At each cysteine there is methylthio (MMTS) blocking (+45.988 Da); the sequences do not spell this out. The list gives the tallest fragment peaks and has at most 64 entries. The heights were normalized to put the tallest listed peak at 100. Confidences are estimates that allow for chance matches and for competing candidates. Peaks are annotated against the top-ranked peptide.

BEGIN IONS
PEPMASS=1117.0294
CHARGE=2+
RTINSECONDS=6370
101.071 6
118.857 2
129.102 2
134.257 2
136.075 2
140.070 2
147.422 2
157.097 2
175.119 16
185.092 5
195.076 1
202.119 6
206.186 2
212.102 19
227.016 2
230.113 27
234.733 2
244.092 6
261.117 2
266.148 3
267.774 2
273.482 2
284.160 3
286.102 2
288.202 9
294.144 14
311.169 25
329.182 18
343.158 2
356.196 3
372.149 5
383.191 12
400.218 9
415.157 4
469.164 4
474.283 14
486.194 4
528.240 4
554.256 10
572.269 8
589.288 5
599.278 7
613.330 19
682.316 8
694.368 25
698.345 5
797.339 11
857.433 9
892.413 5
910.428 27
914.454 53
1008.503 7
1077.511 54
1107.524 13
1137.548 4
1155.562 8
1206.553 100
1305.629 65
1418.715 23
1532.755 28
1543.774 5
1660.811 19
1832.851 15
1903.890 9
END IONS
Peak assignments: 175.119: y1 +R, 288.202: y2 +L, 694.368: y5 +GFW(ox), 857.433: y6 +Y, 914.454: y7 +G, 1077.511: y8 +Y, 1206.553: y9 +E, 1305.629: y10 +V, 1418.715: y11 +L, 1532.755: y12 +N, 797.339: b8-H2O, 910.428: b9-H2O, 157.097: internal SP-CO, 185.092: internal SP, 136.075: Imm-Y
Potential peptides: {"TSPDGKDNLVEYGYGFW(ox)LR": "outside chance"}
Precursor neutral mass: 2232.044 Da

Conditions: Digestion was done with trypsin. The spectra were recorded on LTQ Orbitrap Elite.